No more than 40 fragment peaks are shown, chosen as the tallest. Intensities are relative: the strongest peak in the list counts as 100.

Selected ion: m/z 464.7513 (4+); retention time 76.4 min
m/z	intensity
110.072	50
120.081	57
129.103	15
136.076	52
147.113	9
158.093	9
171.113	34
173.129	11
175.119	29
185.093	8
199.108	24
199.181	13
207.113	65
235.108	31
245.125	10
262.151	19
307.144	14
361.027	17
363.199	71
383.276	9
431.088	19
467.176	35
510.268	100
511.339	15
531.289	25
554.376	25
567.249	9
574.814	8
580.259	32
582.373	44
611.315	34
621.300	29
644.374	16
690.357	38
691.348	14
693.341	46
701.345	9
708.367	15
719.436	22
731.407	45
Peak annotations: 175.119 = y1 +R, 262.151 = y2 +S, 363.199 = y3 +T, 510.268 = y4 +F, 611.315 = y5 +T, 708.367 = y6 +P, 383.276 = b3 +RII, 511.339 = b4 +Q, 582.373 = b5 +A, 719.436 = b6 +H, 574.814 = b11++, 158.093 = y1-NH3, 245.125 = y2-NH3, 690.357 = y6-H2O, 691.348 = y6-NH3, 554.376 = a5, 171.113 = PT-CO internal, 199.108 = PT internal, 110.072 = H immonium, 120.081 = F immonium
Possible peptides:
* RIIQAHGGTVDPTFTSR (prob. 0.99)
Modifications: none
Formula: C80H130N26O25
Intensity explained: 56%
Bond coverage: 10 of 16
Neutral mass: 1854.976 Da
Stretches of unproven order: R1-I3, G7-D11

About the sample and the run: The biological source of the sample is Homo sapiens. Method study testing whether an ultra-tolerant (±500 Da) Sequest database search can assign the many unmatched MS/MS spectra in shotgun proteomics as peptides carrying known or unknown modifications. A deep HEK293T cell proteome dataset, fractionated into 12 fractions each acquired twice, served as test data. Experimental condition: strain: HEK293T; material: cells; method: Q Exactive, data-dependent MS/MS. Enzyme used for proteolysis: trypsin. The method of fragmentation was HCD.